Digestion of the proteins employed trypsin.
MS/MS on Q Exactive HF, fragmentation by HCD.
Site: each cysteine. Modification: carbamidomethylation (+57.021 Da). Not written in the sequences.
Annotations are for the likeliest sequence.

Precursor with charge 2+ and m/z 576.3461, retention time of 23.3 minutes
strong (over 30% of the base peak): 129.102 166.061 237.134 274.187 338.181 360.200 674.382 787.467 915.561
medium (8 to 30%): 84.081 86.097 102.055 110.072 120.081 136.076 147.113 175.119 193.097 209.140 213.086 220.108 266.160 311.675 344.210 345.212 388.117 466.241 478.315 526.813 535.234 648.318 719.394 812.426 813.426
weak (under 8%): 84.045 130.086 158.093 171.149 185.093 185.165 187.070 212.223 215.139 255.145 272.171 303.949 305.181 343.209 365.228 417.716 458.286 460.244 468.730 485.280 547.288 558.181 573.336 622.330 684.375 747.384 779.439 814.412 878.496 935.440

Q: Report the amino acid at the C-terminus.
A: Arginine, symbol R.

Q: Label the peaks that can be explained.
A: y1 +R (175.119) | y2 +V (274.187) | y5 +IAD (573.336) | y6 +T (674.382) | y7 +L (787.467) | y8 +K (915.561) | y8^2+ (458.286) | y9^2+ +H (526.813) | b2 +VH (237.134) | b3 +K (365.228) | b4 +L (478.315) | y1-NH3 (158.093) | a2 (209.140) | internal AD (187.070) | internal LT (215.139) | internal HK (266.160) | immonium K-NH3 (84.081) | immonium L/I (86.097) | immonium H (110.072)

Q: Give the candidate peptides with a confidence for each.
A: VHKLTIADVR
Confidence: 99%

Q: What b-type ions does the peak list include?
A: b2, b3 and b4.